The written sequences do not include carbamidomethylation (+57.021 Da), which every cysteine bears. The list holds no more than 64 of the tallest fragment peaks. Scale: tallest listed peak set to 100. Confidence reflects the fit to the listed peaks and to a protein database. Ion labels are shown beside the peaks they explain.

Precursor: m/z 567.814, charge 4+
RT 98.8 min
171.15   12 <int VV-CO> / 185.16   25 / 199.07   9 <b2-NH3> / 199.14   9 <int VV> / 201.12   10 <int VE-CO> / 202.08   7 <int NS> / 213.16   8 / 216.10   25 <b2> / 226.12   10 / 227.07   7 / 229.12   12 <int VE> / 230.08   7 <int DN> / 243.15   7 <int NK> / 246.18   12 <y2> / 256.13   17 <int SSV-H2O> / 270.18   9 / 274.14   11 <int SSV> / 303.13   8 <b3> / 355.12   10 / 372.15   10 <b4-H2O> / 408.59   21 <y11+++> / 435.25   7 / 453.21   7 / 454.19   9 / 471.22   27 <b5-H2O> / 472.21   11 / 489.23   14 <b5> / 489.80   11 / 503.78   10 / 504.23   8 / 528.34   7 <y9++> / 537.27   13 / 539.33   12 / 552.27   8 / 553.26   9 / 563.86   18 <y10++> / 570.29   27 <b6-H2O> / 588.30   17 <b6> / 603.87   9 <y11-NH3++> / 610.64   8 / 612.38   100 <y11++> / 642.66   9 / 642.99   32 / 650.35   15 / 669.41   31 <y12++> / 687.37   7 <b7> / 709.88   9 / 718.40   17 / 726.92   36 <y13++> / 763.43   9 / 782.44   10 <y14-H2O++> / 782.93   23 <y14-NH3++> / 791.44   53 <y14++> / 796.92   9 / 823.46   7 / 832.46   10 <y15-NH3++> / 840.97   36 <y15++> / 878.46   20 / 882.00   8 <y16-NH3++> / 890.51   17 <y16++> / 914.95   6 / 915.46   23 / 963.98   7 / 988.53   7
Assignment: TNSSVVVEDNPAIRGQINKVK [0.99]
Molecular formula: C96H166N30O33
Calculated mass: 2267.2234 Da
Intensity explained: 64%
Cleavages seen: 11 of 20
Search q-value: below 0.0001
Taxon: Staphylococcus aureus
Neutral mass: 2267.227 Da

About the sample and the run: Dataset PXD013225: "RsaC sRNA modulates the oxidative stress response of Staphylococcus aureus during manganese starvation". Species sampled: Staphylococcus aureus. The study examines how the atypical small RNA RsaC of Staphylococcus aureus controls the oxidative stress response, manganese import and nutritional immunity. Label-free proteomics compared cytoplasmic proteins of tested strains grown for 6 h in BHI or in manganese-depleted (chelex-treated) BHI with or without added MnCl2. Proteolytic enzyme: trypsin.